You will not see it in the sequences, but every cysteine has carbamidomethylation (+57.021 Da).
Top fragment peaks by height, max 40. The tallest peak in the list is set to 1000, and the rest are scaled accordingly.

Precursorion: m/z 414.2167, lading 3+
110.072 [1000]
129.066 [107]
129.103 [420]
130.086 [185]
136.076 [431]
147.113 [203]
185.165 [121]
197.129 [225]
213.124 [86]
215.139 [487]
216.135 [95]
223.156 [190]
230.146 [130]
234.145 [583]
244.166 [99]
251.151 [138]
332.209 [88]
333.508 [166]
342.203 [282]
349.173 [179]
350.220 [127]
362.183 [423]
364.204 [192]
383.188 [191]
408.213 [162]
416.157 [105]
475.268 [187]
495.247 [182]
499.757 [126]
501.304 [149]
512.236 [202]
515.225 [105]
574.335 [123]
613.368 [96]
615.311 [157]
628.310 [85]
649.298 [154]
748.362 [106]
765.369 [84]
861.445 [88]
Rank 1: EIHIVHYN(deam)SK [secure, 99%]
Elemental formula: C56H85N15O17; Monoisotopic mass: 1239.6248 Da; Precursor error: +2.8 ppm; Share of listed intensity explained: 75%; Cleavages seen: 8 of 9; Protein's organism: Homo sapiens; Neutral mass: 1239.628 Da; Order taken from the database: E1-I2
Fragment annotation: 110.072 -> Imm-H, 234.145 -> y2, 215.139 -> a2, 136.076 -> Imm-Y, 362.183 -> b3-H2O, 129.103 -> y1-H2O, 147.113 -> y1, 512.236 -> y4, 223.156 -> internal IH-CO, 475.268 -> b4-H2O, 130.086 -> y1-NH3, 495.247 -> b8-H2O++, 349.173 -> y3, 333.508 -> y8+++, 408.213 -> prec-H2O+++, 649.298 -> y5, 251.151 -> internal IH, 350.220 -> internal HIV, 499.757 -> y8++, 574.335 -> b5-H2O, 748.362 -> y6, 515.225 -> internal VHYN(deam), 416.157 -> internal HYN(deam), 216.135 -> y2-H2O, 861.445 -> y7

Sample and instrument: Material from Homo sapiens was analysed. Recorded for this sample: material: stimulated saliva; extract: LysC and trypsin digest; method: nano-LC C18 reversed phase, Q Exactive HF, top12 DDA HCD. The spectra were recorded with HCD fragmentation.